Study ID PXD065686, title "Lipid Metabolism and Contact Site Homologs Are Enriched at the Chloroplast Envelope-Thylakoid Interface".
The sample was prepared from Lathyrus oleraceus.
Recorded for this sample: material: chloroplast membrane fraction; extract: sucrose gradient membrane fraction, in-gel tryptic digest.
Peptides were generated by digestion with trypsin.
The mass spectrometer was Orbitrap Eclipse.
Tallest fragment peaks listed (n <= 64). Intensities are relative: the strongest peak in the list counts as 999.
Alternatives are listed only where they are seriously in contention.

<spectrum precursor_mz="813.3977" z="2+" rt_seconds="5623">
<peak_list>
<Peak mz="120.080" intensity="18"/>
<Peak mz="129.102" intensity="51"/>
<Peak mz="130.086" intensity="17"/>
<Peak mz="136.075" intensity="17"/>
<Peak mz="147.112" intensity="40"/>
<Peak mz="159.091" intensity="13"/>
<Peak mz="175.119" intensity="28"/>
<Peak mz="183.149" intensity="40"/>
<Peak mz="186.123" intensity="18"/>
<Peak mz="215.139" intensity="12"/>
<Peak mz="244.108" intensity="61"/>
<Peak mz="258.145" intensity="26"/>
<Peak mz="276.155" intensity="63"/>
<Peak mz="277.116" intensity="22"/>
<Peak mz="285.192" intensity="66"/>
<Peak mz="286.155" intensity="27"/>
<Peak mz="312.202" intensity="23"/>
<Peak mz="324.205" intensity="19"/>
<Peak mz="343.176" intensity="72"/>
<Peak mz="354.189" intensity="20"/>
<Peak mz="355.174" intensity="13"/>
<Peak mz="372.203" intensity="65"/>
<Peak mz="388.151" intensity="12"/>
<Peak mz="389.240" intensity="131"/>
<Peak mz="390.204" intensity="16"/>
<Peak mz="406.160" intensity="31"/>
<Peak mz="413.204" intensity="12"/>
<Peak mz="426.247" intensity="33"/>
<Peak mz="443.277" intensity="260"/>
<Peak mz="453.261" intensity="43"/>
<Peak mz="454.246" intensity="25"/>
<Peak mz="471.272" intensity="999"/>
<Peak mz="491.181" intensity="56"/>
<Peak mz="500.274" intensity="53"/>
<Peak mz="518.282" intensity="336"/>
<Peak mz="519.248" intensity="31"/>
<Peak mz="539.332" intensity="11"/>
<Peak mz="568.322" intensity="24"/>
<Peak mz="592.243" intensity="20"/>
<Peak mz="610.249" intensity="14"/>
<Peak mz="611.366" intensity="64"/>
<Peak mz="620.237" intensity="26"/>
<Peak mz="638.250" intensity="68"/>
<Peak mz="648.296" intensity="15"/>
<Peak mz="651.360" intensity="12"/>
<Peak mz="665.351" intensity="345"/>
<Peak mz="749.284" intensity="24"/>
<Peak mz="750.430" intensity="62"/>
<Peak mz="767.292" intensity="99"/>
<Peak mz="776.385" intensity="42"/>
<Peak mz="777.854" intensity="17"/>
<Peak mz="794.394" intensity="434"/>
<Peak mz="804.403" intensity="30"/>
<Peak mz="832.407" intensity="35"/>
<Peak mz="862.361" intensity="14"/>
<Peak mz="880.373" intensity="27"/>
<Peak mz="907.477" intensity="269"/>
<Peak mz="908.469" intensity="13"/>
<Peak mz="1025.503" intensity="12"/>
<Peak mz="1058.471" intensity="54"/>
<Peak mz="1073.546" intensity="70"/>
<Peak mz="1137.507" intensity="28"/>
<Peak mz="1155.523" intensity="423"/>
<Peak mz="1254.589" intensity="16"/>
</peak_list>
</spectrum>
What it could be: {"KGWVPC[Trioxidation]LEFELEK": 0.90}
Modifications: trioxidation on C6
Calculated mass: 1624.7807 Da
Share of listed intensity explained: 87%
Ions assigned:
mz,ion
147.112,y1
276.155,y2
389.240,y3
518.282,y4
665.351,y5
794.394,y6
907.477,y7
454.246,y7 2+
1058.471,y8
1155.523,y9
1254.589,y10
186.123,b2
372.203,b3
471.272,b4
568.322,b5
832.407,b7
129.102,y1-H2O
130.086,y1-NH3
258.145,y2-H2O
500.274,y4-H2O
776.385,y6-H2O
1137.507,y9-H2O
354.189,b3-H2O
355.174,b3-NH3
453.261,b4-H2O
443.277,a4
804.403,a7
244.108,internal GW
277.116,internal EF
286.155,internal WV
343.176,internal GWV
388.151,internal EFE-H2O
390.204,internal LEF
406.160,internal EFE
491.181,internal PC[Trioxidation]LE
519.248,internal LEFE
638.250,internal PC[Trioxidation]LEF
767.292,internal PC[Trioxidation]LEFE
120.080,immonium F
159.091,immonium W